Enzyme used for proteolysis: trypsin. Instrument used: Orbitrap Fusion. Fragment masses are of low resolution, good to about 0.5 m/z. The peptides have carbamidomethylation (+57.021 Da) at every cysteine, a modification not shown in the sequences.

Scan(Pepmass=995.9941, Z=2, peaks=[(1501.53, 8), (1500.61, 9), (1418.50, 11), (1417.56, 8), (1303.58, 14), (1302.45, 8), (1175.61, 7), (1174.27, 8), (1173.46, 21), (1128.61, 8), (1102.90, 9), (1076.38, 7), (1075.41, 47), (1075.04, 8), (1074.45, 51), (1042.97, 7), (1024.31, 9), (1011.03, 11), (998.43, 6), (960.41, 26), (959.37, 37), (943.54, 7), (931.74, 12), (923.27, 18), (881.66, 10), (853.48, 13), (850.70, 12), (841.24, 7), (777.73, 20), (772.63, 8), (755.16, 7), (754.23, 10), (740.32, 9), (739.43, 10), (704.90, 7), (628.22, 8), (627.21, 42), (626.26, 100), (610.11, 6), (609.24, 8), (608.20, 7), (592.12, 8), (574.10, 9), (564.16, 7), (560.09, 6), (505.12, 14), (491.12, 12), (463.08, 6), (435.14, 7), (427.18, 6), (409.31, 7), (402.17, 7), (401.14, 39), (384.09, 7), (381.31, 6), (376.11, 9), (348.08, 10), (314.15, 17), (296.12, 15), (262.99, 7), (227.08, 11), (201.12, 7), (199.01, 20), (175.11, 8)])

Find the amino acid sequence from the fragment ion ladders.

The precursor at m/z 995.9941 with charge 2+ has a neutral mass of 1989.974 Da.

y-ion series, C-terminus onward, starting at 19.018 (water plus a proton):
y1 175.11: +156.09 = R
y3 401.14: +226.03 = a gap consistent with E + P, or L/I + L/I
y5 626.26: +225.12 = a gap consistent with K/Q + P
y6 739.43: +113.17 = L/I
y8 959.37: +219.94 = a gap consistent with G + Y
y9 1074.45: +115.08 = D
y10 1173.46: +99.01 = V
y11 1302.45: +128.99 = E
y12 1417.56: +115.11 = D
What remains between the final y ion and the whole peptide (MH+)? 573.42 = an unresolved gap

b series, reading in from the N-terminus, initial value a proton (1.007):
b2 227.08: +226.07 = a gap consistent with E + P, or L/I + L/I
b3 314.15: +87.07 = S
b4 427.18: +113.03 = L/I

Between the cleavages of b 427.18 and y 1417.56, by the precursor mass: 147.25 = a gap consistent with F, or M(+15.99)

Result: <226.07>SL<147.25>DEVD<219.94>L<225.12><226.03>R, incomplete where a mass is shown. Each L may be isoleucine.

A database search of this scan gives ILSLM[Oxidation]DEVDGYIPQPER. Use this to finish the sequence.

Gap 226.07 -> IL (226.168)
Gap 147.25 -> M[Oxidation] (147.035)
Gap 219.94 -> GY (220.085)
Gap 225.12 -> PQ (225.111)
Gap 226.03 -> PE (226.095)
Its calculated mass is 1989.972 Da, and the precursor gives 1989.974.

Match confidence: 0.99
Fragment matches: y1 (175.11) | y3 (401.14) | y5 (626.26) | y6 (739.43) | y8 (959.37) | y9 (1074.45) | y10 (1173.46) | y11 (1302.45) | y12 (1417.56) | b2 (227.08) | b3 (314.15) | b4 (427.18) | y3-NH3 (384.09) | y5-H2O (608.20) | y5-NH3 (609.24) | b3-H2O (296.12) | b4-H2O (409.31) | a2 (199.01) | y3 isotope (402.17) | y5 isotope (627.21) | y8 isotope (960.41) | y10 isotope (1174.27)